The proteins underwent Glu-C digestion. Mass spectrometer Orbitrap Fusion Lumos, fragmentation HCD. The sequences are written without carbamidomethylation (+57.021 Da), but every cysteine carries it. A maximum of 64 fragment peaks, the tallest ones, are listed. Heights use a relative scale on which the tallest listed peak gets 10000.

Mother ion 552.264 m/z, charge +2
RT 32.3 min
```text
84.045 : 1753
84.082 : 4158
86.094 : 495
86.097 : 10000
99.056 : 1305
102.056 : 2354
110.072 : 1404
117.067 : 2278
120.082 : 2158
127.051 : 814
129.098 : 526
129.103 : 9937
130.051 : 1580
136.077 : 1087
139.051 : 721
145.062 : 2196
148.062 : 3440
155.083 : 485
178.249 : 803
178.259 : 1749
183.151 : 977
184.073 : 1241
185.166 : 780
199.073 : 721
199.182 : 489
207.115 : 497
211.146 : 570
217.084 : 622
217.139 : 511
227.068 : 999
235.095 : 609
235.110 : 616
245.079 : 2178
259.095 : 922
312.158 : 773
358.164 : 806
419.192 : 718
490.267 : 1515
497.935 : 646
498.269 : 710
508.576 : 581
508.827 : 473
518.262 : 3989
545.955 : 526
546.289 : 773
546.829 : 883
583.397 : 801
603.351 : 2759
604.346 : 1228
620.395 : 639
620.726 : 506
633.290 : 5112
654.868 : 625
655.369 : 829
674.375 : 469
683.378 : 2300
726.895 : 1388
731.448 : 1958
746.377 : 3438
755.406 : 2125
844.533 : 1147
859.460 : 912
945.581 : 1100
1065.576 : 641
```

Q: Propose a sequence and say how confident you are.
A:
  EDILDVRDE, probability 99%

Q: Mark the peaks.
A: y1 148.062, y3 419.192, y4 518.262, y5 633.290, y6 746.377, y7 859.460, b2 245.079, b3 358.164, y1-H2O 130.051, b2-H2O 227.068, a1 102.056, a2 217.084, immonium E-H2O 84.045, immonium L/I 86.097